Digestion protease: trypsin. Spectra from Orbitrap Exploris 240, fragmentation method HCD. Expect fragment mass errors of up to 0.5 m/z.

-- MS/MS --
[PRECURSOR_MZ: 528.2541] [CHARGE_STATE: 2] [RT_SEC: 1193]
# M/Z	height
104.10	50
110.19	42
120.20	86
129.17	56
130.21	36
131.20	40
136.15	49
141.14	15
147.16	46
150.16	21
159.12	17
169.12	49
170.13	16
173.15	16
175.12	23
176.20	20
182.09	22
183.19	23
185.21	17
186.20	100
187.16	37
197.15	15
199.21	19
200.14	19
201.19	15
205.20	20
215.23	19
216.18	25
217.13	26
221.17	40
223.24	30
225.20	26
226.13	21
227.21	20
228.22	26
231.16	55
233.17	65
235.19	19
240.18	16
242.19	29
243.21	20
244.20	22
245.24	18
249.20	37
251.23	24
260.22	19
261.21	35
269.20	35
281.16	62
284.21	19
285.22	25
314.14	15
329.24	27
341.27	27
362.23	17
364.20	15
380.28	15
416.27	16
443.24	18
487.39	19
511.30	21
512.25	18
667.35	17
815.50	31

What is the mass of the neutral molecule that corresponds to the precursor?
The expression (m/z − 1.00728) × 2 evaluates to 1054.494 Da.

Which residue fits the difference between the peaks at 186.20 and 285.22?
Subtraction gives 99.02, which matches the residue mass of valine (V) (99.07).

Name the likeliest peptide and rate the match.
GQVFTMMNK (95%)

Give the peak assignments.
147.16 is y1; 261.21 is y2; 186.20 is b2; 285.22 is b3; 129.17 is y1-H2O; 244.20 is y2-NH3; 169.12 is b2-NH3; 104.10 is immonium M; 120.20 is immonium F